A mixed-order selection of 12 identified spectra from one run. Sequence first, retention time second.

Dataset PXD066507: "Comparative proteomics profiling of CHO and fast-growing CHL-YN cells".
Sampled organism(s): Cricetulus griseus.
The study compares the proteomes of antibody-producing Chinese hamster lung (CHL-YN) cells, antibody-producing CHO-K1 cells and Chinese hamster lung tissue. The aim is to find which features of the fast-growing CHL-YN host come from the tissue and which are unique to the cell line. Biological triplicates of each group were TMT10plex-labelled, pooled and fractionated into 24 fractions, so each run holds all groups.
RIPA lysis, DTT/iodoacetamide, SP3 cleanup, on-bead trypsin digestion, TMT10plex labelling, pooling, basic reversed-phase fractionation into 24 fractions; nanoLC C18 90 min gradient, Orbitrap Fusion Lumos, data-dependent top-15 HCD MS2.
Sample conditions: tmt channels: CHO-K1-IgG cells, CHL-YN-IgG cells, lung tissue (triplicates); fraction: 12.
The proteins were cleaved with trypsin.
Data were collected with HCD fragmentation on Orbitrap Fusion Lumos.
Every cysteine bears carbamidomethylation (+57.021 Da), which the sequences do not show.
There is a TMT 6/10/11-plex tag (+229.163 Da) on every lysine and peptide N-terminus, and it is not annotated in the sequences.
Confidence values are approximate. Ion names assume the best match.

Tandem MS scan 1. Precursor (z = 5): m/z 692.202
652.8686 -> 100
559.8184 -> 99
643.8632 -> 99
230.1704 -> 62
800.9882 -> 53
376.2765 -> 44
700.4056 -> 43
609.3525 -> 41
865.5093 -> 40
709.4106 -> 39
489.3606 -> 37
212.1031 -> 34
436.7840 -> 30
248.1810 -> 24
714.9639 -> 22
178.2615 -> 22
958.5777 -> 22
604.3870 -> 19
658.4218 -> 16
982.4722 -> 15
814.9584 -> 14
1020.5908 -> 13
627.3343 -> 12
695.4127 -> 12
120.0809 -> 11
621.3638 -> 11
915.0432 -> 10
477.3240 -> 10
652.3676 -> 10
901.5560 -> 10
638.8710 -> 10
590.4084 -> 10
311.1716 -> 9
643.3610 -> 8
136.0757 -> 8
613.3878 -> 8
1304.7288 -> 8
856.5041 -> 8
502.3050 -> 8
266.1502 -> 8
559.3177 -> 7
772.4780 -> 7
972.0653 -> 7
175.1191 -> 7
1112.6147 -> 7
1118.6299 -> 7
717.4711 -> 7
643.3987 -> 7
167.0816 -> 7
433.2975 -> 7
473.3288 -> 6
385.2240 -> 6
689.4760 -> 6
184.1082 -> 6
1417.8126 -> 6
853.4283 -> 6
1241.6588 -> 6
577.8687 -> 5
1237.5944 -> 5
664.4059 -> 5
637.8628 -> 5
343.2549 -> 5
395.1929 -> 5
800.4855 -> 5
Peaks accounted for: 376.2765 y1 +K, 489.3606 y2 +I, 604.3870 y3 +D, 717.4711 y4 +L, 901.5560 y6 +PS, 958.5777 y7 +G, 658.4218 y8(2+) +K, 714.9639 y9(2+) +L, 772.4780 y10(2+) +D, 800.9882 y11(2+) +G, 865.5093 y12(2+) +E, 915.0432 y13(2+) +V, 972.0653 y14(2+) +N, 1020.5908 y15(2+) +P, 436.7840 b4(2+), 502.3050 b5(2+) +M, 1118.6299 b6 +D, 559.8184 b6(2+), 609.3525 b7(2+) +V, 1304.7288 b8 +S, 652.8686 b8(2+), 1417.8126 b9 +L, 709.4106 b9(2+), 814.9584 b11(2+) +PN, 856.5041 y12-18(2+), 643.8632 b8-18(2+), 700.4056 b9-18(2+), 184.1082 int PN-28, 212.1031 int PN, 311.1716 int PNV, 643.3987 int GDLK, 230.1704 tag ion
Putative peptide: VKADMDVSLPNVEGDLKGPSLDIK
Confidence: confident
Next best: none
RT (min): 65.8

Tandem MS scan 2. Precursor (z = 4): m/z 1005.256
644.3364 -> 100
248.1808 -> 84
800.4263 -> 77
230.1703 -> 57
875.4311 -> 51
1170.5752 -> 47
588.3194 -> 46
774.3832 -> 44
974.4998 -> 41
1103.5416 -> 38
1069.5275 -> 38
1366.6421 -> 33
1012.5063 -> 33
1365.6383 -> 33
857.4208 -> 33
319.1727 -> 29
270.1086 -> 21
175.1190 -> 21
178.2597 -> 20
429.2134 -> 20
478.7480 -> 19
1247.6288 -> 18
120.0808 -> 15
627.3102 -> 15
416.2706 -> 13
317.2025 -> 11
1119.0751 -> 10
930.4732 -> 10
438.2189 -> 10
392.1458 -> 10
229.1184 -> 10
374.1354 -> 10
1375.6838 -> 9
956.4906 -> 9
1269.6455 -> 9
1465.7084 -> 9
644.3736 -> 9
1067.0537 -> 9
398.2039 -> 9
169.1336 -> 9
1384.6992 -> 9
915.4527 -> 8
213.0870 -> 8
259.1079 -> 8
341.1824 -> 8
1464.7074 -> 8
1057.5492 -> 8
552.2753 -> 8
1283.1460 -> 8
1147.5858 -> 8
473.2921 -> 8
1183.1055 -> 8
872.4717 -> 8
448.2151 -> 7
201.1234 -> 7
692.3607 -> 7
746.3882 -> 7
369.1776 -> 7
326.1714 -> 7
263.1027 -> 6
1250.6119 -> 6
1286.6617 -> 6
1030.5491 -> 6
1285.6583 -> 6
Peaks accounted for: 175.1190 y1 +R, 319.1727 y3 +GS, 448.2151 y4 +E, 644.3364 y6 +PV, 800.4263 y8 +GV, 915.4527 y9 +D, 1012.5063 y10 +P, 1069.5275 y11 +G, 1170.5752 y12 +T, 1269.6455 y13 +V, 1384.6992 y26(2+), 317.2025 b1 +S, 416.2706 b2 +V, 473.2921 b3 +G, 588.3194 b4 +D, 774.3832 b6 +GE, 875.4311 b7 +T, 974.4998 b8 +V, 1103.5416 b9 +E, 1250.6119 b10 +F, 1365.6383 b11 +D, 1464.7074 b12 +V, 627.3102 y6-17, 1375.6838 y26-18(2+), 857.4208 b7-18, 956.4906 b8-18, 746.3882 a6, 201.1234 int TV, 213.0870 int PD, 229.1184 int VE, 263.1027 int FD, 270.1086 int GPD, 326.1714 int PVE, 369.1776 int PDGV, 374.1354 int EFD-18, 392.1458 int EFD, 120.0808 F immonium, 230.1703 tag ion, 1366.6421 b11 iso1, 1465.7084 b12 iso1
Putative peptide: SVGDGETVEFDVVEGEKGAEAANVTGPDGVPVEGSR
Confidence: confident
Next best: none
RT (min): 61.9

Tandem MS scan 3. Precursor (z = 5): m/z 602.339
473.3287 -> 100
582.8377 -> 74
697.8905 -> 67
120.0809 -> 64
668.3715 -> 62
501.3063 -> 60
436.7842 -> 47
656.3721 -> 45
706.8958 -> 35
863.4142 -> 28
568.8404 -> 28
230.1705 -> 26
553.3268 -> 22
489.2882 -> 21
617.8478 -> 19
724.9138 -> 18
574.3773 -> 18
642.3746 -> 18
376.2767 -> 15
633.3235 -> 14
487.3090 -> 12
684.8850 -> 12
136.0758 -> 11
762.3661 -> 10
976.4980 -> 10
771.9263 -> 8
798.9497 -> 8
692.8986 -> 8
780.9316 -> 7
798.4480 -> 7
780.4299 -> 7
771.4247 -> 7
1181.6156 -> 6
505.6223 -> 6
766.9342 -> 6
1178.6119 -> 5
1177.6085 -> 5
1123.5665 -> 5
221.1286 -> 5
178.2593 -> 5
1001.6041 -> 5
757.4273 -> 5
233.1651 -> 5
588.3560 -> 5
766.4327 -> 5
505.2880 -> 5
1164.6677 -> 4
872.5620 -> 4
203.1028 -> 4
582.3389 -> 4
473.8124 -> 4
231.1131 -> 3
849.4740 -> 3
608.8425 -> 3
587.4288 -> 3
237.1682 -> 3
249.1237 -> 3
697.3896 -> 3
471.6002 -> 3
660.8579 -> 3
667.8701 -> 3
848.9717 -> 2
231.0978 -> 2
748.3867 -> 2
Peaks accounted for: 376.2767 y1 +K, 473.3287 y2 +P, 237.1682 y2(2+), 588.3560 y3 +D, 553.3268 y5(2+) +CK, 617.8478 y6(2+) +E, 668.3715 y7(2+) +T, 724.9138 y8(2+) +I, 798.4480 y9(2+) +F, 848.9717 y10(2+) +T, 587.4288 b1 +K, 872.5620 b4 +IGD, 436.7842 b4(2+), 1001.6041 b5 +E, 501.3063 b5(2+), 1164.6677 b6 +Y, 582.8377 b6(2+), 656.3721 b7(2+) +F, 706.8958 b8(2+) +T, 780.4299 b9(2+) +F, 608.8425 y6-18(2+), 697.8905 b8-18(2+), 771.4247 b9-18(2+), 203.1028 int TE-28, 221.1286 int FT-28, 231.0978 int TE, 231.1131 int FT-18, 249.1237 int FT, 633.3235 int CKD, 748.3867 int TECK, 762.3661 int ECKD, 120.0809 F immonium, 136.0758 Y immonium, 230.1705 tag ion, 771.9263 b9-18(2+) iso1, 780.9316 b9(2+) iso1, 798.9497 y9(2+) iso1, 849.4740 y10(2+) iso1
Putative peptide: KIGDEYFTFITECKDPK
Confidence: confident
Next best: none
RT (min): 64.6

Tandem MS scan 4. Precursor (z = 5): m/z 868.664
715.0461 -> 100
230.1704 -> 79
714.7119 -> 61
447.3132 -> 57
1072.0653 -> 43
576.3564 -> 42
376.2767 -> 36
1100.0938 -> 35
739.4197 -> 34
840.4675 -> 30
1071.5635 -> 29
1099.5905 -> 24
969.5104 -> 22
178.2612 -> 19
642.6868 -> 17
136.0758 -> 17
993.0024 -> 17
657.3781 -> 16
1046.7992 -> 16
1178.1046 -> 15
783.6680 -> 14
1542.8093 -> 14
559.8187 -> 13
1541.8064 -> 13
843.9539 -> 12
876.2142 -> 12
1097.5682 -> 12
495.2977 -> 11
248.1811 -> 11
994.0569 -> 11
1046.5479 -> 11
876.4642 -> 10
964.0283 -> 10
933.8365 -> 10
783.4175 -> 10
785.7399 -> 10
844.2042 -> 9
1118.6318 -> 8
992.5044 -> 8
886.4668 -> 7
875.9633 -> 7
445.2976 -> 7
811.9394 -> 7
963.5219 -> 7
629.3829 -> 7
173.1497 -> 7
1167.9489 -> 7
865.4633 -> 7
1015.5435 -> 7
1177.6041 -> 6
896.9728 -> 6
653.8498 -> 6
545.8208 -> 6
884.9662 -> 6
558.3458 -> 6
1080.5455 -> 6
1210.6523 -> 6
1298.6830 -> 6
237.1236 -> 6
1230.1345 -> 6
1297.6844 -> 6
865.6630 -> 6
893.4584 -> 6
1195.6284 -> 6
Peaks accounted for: 376.2767 y1 +K, 447.3132 y2 +A, 576.3564 y3 +E, 739.4197 y4 +Y, 840.4675 y5 +T, 969.5104 y6 +E, 1097.5682 y7 +Q, 1210.6523 y8 +L, 1297.6844 y9 +S, 1541.8064 y11 +PF, 1099.5905 y15(2+), 495.2977 b4(2+), 1118.6318 b5 +E, 559.8187 b5(2+), 653.8498 b7(2+) +MG, 963.5219 b10(2+) +FKD, 642.6868 b10(3+), 1071.5635 b12(2+) +TD, 714.7119 b12(3+), 1177.6041 b14(2+) +PD, 558.3458 y3-18, 1080.5455 y7-17, 445.2976 int SK, 657.3781 int PDSK, 136.0758 Y immonium, 230.1704 tag ion, 715.0461 b12(3+) iso1, 964.0283 b10(2+) iso1, 1072.0653 b12(2+) iso1, 1100.0938 y15(2+) iso1, 1178.1046 b14(2+) iso1, 1298.6830 y9 iso1, 1542.8093 y11 iso1
Putative peptide: CKLEEMGFKDTDPDSKPFSLQETYEAK
Confidence: confident
Next best: none
RT (min): 61.2

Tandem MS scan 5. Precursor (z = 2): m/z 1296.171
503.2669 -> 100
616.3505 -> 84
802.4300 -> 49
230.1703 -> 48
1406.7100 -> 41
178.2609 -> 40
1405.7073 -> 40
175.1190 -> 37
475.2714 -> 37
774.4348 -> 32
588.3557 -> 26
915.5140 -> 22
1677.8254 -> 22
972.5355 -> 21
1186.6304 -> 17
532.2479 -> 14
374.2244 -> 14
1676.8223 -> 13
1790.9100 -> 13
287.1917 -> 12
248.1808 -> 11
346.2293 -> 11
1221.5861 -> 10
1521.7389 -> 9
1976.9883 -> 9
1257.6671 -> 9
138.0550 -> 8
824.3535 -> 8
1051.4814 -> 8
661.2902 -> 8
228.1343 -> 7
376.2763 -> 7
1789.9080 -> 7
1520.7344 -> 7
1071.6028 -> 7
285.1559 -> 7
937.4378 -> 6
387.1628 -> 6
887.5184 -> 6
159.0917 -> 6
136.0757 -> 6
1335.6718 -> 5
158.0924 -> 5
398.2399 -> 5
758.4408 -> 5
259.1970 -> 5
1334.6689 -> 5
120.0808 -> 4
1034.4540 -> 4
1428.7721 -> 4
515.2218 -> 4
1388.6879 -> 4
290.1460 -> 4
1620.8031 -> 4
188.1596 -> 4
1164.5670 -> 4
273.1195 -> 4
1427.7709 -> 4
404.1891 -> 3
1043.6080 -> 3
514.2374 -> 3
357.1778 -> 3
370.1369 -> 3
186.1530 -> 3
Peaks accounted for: 175.1190 y1 +R, 290.1460 y2 +D, 404.1891 y3 +N, 532.2479 y4 +Q, 661.2902 y5 +E, 824.3535 y6 +Y, 937.4378 y7 +I, 1051.4814 y8 +N, 1164.5670 y9 +L, 1221.5861 y10 +G, 1334.6689 y11 +L, 1405.7073 y12 +A, 1520.7344 y13 +D, 1676.8223 y15 +GV, 1789.9080 y16 +L, 287.1917 b1 +G, 374.2244 b2 +S, 503.2669 b3 +E, 616.3505 b4 +L, 802.4300 b5 +W, 915.5140 b6 +L, 972.5355 b7 +G, 1071.6028 b8 +V, 1186.6304 b9 +D, 1257.6671 b10 +A, 1427.7709 b12 +LG, 158.0924 y1-17, 273.1195 y2-17, 387.1628 y3-17, 514.2374 y4-18, 515.2218 y4-17, 1034.4540 y8-17, 1388.6879 y12-17, 259.1970 a1, 346.2293 a2, 475.2714 a3, 588.3557 a4, 774.4348 a5, 887.5184 a6, 1043.6080 a8, 228.1343 int LN, 285.1559 int GLN, 357.1778 int DALG, 398.2399 int LGLN, 136.0757 Y immonium, 159.0917 W immonium, 230.1703 tag ion, 1335.6718 y11 iso1, 1406.7100 y12 iso1, 1428.7721 b12 iso1, 1521.7389 y13 iso1, 1677.8254 y15 iso1, 1790.9100 y16 iso1
Putative peptide: GSELWLGVDALGLNIYEQNDR
Confidence: confident
Next best: none
RT (min): 79.0

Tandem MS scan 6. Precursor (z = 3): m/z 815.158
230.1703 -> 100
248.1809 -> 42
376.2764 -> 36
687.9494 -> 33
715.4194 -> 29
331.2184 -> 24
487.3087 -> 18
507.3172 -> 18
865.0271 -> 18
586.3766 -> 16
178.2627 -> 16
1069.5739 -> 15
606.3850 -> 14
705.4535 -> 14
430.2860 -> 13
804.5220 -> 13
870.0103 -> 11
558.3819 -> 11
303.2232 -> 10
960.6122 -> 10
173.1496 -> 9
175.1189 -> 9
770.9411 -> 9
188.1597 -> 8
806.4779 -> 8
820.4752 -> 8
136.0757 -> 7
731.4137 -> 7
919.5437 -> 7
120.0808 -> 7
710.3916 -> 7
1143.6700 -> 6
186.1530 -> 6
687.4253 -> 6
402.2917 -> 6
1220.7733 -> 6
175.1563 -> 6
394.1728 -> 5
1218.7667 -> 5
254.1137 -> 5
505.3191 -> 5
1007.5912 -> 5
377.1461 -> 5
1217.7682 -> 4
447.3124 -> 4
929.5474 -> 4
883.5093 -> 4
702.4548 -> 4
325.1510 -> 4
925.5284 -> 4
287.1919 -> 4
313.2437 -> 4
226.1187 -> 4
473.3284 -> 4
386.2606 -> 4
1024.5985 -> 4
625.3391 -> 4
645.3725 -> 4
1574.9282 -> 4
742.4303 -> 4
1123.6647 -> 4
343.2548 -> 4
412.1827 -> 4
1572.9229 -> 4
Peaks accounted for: 376.2764 y1 +K, 507.3172 y2 +M, 606.3850 y3 +V, 705.4535 y4 +V, 804.5220 y5 +V, 960.6122 y7 +GV, 687.9494 y9(2+) +GK, 865.0271 y13(2+), 929.5474 y14(2+) +E, 1007.5912 y16(2+) +GV, 331.2184 b1 +T, 430.2860 b2 +V, 487.3087 b3 +G, 586.3766 b4 +V, 715.4194 b5 +E, 883.5093 b7 +PA, 1069.5739 b9 +AD, 742.4303 b11(2+) +GK, 770.9411 b12(2+) +G, 820.4752 b13(2+) +V, 870.0103 b14(2+) +V, 919.5437 b15(2+) +V, 303.2232 a1, 402.2917 a2, 558.3819 a4, 687.4253 a5, 412.1827 int PAADG, 230.1703 tag ion
Putative peptide: TVGVEPAADGKGVVVVMK
Confidence: confident
Next best: none
RT (min): 60.1

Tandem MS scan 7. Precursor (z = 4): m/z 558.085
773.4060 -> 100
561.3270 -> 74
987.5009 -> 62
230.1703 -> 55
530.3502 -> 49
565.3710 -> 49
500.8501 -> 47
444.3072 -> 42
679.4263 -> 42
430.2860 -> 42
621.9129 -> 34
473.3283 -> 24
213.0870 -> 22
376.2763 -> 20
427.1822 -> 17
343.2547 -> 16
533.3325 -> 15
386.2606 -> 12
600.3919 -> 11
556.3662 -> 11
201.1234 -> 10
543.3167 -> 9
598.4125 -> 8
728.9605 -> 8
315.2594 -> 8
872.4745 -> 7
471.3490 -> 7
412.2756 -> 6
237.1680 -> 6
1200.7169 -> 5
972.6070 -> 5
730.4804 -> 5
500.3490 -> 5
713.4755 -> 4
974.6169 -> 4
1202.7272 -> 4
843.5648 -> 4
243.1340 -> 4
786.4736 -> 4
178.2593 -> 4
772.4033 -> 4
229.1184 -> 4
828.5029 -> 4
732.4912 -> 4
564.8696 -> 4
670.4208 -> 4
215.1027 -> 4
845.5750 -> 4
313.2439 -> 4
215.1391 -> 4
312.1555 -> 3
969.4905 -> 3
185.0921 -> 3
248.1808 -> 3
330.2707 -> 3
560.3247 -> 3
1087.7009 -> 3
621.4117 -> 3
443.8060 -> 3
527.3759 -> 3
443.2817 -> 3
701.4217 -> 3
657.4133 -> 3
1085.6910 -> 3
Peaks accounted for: 376.2763 y1 +K, 473.3283 y2 +P, 237.1680 y2(2+), 530.3502 y3 +G, 444.3072 y4(2+) +K, 500.8501 y5(2+) +L, 565.3710 y6(2+) +E, 621.9129 y7(2+) +L, 679.4263 y8(2+) +D, 728.9605 y9(2+) +V, 786.4736 y10(2+) +D, 343.2547 b1 +I, 430.2860 b2 +S, 561.3270 b3 +M, 773.4060 b5 +PD, 872.4745 b6 +V, 987.5009 b7 +D, 556.3662 y6-18(2+), 670.4208 y8-18(2+), 412.2756 b2-18, 543.3167 b3-18, 969.4905 b7-18, 315.2594 a1, 533.3325 a3, 185.0921 int PD-28, 201.1234 int DL-28, 213.0870 int PD, 215.1027 int DV, 215.1391 int LE-28, 229.1184 int DL, 243.1340 int LE, 312.1555 int PDV, 427.1822 int PDVD, 471.3490 int LK, 600.3919 int ELK, 657.4133 int ELKG, 713.4755 int LELK, 230.1703 tag ion
Putative peptide: ISMPDVDLELKGPK
Confidence: confident
Next best: none
RT (min): 64.4

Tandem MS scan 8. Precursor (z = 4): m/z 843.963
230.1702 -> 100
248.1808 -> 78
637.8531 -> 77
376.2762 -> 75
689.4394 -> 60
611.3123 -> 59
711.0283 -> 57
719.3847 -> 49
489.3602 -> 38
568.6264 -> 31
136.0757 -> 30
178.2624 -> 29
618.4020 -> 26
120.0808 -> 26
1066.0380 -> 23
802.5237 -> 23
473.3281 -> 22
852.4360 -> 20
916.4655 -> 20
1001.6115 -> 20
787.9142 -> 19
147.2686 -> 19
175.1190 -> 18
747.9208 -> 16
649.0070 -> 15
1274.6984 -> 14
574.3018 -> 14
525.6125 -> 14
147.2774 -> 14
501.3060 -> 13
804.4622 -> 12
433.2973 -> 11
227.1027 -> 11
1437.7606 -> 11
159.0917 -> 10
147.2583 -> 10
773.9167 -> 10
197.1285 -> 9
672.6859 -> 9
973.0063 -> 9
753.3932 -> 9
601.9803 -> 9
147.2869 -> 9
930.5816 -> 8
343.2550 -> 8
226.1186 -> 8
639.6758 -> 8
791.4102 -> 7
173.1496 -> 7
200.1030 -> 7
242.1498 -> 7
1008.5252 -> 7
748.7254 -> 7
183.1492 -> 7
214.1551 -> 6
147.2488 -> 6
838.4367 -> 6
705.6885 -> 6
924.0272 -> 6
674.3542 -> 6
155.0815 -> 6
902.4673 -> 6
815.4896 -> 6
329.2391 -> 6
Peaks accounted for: 376.2762 y1 +K, 489.3602 y2 +L, 618.4020 y3 +E, 689.4394 y4 +A, 802.5237 y5 +I, 930.5816 y6 +Q, 1001.6115 b5, 501.3060 b5(2+), 1274.6984 b8 +ASD, 637.8531 b8(2+), 1437.7606 b9 +Y, 719.3847 b9(2+), 787.9142 b10(2+) +H, 525.6125 b10(3+), 852.4360 b11(2+) +E, 568.6264 b11(3+), 916.4655 b12(2+) +Q, 611.3123 b12(3+), 973.0063 b13(2+) +I, 649.0070 b13(3+), 1008.5252 b14(2+) +A, 672.6859 b14(3+), 1066.0380 b15(2+) +D, 711.0283 b15(3+), 748.7254 b16(3+) +L, 791.4102 b17(3+) +Q, 200.1030 int QA, 214.1551 int QI-28, 242.1498 int QI, 136.0757 Y immonium, 230.1702 tag ion
Putative peptide: KLEGDASDYHEQIADLQAQIAELK
Confidence: confident
Next best: none
RT (min): 69.2

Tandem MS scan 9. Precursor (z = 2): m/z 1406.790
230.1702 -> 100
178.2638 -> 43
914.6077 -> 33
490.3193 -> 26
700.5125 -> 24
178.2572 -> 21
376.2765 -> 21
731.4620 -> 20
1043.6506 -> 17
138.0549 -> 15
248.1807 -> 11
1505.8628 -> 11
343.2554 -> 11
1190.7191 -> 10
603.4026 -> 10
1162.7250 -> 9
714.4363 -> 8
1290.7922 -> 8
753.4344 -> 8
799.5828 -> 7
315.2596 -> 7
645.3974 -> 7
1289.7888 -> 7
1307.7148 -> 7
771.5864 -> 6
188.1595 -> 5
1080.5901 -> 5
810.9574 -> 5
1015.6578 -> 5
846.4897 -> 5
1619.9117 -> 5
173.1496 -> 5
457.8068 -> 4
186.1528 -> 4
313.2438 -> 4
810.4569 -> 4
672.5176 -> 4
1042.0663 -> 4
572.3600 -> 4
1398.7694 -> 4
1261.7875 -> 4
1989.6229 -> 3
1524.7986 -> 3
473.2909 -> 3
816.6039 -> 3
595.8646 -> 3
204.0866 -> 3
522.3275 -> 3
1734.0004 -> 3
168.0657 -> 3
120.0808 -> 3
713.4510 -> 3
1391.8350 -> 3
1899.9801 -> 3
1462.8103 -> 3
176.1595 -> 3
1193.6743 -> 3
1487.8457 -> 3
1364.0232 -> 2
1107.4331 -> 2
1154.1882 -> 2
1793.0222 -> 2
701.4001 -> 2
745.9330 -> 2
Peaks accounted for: 376.2765 y1 +K, 490.3193 y2 +N, 603.4026 y3 +I, 731.4620 y4 +Q, 846.4897 y5 +D, 1080.5901 y7 +SF, 1193.6743 y8 +L, 1307.7148 y9 +N, 343.2554 b1 +I, 700.5125 b2 +K, 799.5828 b3 +V, 914.6077 b4 +D, 1043.6506 b5 +E, 1190.7191 b6 +F, 1289.7888 b7 +V, 1505.8628 b9 +TD, 753.4344 b9(2+), 1619.9117 b10 +N, 810.4569 b10(2+), 473.2909 y2-17, 713.4510 y4-18, 714.4363 y4-17, 1487.8457 b9-18, 315.2596 a1, 672.5176 a2, 771.5864 a3, 1015.6578 a5, 1162.7250 a6, 1261.7875 a7, 572.3600 int KVD, 701.4001 int KVDE, 120.0808 F immonium, 230.1702 tag ion, 810.9574 b10(2+) iso1, 1290.7922 b7 iso1
Putative peptide: IKVDEFVTDNLSFDQINK
Confidence: confident
Next best: none
RT (min): 69.3

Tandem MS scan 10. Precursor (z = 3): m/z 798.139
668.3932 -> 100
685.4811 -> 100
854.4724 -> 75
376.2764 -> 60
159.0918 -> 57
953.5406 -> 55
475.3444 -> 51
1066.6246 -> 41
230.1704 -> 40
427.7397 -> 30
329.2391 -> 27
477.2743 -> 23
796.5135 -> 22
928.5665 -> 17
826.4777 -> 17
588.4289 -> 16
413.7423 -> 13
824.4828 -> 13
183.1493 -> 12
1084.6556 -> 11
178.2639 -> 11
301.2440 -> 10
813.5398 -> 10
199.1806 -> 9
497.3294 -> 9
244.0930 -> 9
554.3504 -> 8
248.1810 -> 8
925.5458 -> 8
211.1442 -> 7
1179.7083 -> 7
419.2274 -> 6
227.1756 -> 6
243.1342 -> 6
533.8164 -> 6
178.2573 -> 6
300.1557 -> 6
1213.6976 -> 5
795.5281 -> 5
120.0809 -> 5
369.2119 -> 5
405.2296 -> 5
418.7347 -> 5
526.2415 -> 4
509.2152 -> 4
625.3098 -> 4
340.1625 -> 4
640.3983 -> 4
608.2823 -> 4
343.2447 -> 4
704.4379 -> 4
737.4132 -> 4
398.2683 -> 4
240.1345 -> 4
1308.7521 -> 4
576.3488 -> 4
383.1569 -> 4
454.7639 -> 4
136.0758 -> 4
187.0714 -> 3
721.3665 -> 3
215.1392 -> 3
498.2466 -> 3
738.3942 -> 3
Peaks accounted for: 376.2764 y1 +K, 475.3444 y2 +V, 588.4289 y3 +I, 685.4811 y4 +P, 343.2447 y4(2+), 813.5398 y5 +Q, 928.5665 y6 +D, 1084.6556 y8 +GV, 1213.6976 y9 +E, 329.2391 b1 +V, 497.3294 b3 +PA, 554.3504 b4 +G, 668.3932 b5 +N, 854.4724 b6 +W, 953.5406 b7 +V, 1066.6246 b8 +L, 1179.7083 b9 +I, 1308.7521 b10 +E, 796.5135 y5-17, 301.2440 a1, 640.3983 a5, 826.4777 a6, 925.5458 a7, 183.1493 int PI-28, 187.0714 int EG, 199.1806 int LI-28, 211.1442 int PI, 215.1392 int IE-28, 227.1756 int LI, 243.1342 int IE, 244.0930 int DQ, 300.1557 int IEG, 340.1625 int PAGN, 526.2415 int PAGNW, 625.3098 int PAGNWV, 159.0918 W immonium, 230.1704 tag ion
Putative peptide: VPAGNWVLIEGVDQPIVK
Confidence: confident
Next best: none
RT (min): 71.9

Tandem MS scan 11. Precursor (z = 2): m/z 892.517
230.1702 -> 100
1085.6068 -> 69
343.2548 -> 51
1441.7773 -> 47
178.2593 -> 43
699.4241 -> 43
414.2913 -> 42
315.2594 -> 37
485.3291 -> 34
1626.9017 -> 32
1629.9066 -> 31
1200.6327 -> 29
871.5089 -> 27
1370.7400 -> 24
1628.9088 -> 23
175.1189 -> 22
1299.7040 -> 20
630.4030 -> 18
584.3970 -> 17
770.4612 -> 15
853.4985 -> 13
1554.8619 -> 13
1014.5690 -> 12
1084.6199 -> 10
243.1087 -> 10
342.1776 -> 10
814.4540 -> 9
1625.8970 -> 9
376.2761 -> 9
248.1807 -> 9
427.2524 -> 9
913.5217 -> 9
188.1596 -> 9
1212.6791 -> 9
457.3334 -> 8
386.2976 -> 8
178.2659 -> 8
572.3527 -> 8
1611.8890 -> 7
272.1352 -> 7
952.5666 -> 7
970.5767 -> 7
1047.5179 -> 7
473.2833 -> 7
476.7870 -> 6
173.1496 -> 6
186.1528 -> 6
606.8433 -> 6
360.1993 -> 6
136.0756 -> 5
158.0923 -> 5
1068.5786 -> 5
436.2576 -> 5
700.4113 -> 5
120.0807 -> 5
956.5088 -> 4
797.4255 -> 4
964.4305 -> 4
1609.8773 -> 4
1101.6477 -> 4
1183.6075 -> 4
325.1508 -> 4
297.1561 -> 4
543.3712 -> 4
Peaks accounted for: 175.1189 y1 +R, 360.1993 y3 +AN, 473.2833 y4 +L, 572.3527 y5 +V, 700.4113 y6 +Q, 814.4540 y7 +N, 913.5217 y8 +V, 1014.5690 y9 +T, 1085.6068 y10 +A, 1200.6327 y11 +D, 1299.7040 y12 +V, 1370.7400 y13 +A, 1441.7773 y14 +A, 343.2548 b1 +L, 414.2913 b2 +A, 485.3291 b3 +A, 584.3970 b4 +V, 699.4241 b5 +D, 770.4612 b6 +A, 871.5089 b7 +T, 970.5767 b8 +V, 1084.6199 b9 +N, 1212.6791 b10 +Q, 158.0923 y1-17, 272.1352 y2-17, 797.4255 y7-17, 1068.5786 y10-17, 1183.6075 y11-17, 853.4985 b7-18, 952.5666 b8-18, 315.2594 a1, 386.2976 a2, 457.3334 a3, 243.1087 int NQ, 342.1776 int VNQ, 230.1702 tag ion
Putative peptide: LAAVDATVNQVLANR
Confidence: confident
Next best: none
RT (min): 71.0

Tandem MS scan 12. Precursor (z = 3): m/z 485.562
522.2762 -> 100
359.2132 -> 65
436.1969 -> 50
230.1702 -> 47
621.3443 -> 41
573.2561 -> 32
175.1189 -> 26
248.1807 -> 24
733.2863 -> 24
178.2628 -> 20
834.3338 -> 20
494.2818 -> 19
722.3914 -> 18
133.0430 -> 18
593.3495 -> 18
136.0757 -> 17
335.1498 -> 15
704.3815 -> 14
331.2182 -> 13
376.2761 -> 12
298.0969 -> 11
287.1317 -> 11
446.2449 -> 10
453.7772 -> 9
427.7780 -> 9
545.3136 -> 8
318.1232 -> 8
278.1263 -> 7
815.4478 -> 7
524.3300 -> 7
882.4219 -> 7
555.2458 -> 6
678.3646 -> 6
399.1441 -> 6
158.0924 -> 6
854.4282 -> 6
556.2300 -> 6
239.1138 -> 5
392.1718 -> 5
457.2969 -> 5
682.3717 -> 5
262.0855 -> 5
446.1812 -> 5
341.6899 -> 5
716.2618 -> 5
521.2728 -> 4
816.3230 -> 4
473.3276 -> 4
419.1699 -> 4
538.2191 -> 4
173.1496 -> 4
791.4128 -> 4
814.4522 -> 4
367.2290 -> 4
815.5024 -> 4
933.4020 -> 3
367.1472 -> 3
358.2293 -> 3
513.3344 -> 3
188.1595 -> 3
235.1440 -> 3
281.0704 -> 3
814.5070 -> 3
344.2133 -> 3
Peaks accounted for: 175.1189 y1 +R, 335.1498 y2 +C, 436.1969 y3 +T, 573.2561 y4 +H, 287.1317 y4(2+), 733.2863 y5 +C, 367.1472 y5(2+), 834.3338 y6 +T, 933.4020 y7 +V, 359.2132 b1 +E, 522.2762 b2 +Y, 621.3443 b3 +V, 722.3914 b4 +T, 882.4219 b5 +C, 158.0924 y1-17, 318.1232 y2-17, 419.1699 y3-17, 555.2458 y4-18, 556.2300 y4-17, 278.1263 y4-18(2+), 716.2618 y5-17, 816.3230 y6-18, 704.3815 b4-18, 331.2182 a1, 494.2818 a2, 593.3495 a3, 854.4282 a5, 239.1138 int HT, 262.0855 int TC, 298.0969 int CH, 399.1441 int TCH, 133.0430 C(cam) immonium, 136.0757 Y immonium, 230.1702 tag ion
Putative peptide: EYVTCHTCR
Confidence: confident
Next best: none
RT (min): 25.1